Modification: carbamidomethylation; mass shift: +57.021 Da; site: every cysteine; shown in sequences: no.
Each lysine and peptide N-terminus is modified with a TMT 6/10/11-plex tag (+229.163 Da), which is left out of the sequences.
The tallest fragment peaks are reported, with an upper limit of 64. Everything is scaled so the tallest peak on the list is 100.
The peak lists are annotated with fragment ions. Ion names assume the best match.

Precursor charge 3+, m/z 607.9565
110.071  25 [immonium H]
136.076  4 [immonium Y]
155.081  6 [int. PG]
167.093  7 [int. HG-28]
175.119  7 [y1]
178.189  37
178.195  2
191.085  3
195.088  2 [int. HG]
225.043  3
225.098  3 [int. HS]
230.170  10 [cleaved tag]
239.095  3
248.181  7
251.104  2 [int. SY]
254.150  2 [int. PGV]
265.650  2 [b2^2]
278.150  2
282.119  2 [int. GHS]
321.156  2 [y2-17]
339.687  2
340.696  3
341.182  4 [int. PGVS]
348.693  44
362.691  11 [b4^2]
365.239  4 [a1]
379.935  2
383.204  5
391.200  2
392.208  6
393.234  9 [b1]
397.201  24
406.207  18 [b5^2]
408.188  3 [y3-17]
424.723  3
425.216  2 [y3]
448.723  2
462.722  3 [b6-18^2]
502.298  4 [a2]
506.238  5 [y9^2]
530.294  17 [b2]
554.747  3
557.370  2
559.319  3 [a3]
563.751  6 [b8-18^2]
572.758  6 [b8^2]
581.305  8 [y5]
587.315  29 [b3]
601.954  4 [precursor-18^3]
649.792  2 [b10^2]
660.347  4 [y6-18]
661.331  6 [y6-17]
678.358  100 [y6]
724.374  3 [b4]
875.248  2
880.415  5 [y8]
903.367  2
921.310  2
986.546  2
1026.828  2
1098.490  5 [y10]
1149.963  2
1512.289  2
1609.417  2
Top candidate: YHGHSMSDPGVSYR [0.99]
Modifications: only the fixed ones; Formula: C76[13C]4H117N22[15N]O24S; Theoretical neutral mass: 1820.8467 Da; Precursor error: +0.5 ppm; Explained intensity: 66%; Bond coverage: 11 of 13; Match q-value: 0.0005; Measured neutral mass: 1820.848 Da; Order not shown by the fragments: S7-D8, S12-Y13

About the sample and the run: Taxonomy: Homo sapiens. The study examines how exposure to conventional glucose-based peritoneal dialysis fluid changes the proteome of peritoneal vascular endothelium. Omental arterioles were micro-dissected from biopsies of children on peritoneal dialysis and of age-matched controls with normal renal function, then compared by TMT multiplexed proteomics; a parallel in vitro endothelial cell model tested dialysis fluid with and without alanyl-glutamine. Micro-dissected arteriolar rings lysed in urea/thiourea/CHAPS buffer, FASP tryptic digestion, TMT 10-plex labelling, pooled, high-pH reverse-phase offline fractionation, low-pH nano-LC-MS/MS with data-dependent top-15 HCD on Orbitrap. Protein digestion was performed with trypsin. The spectra come from Q Exactive, and fragmentation was by HCD.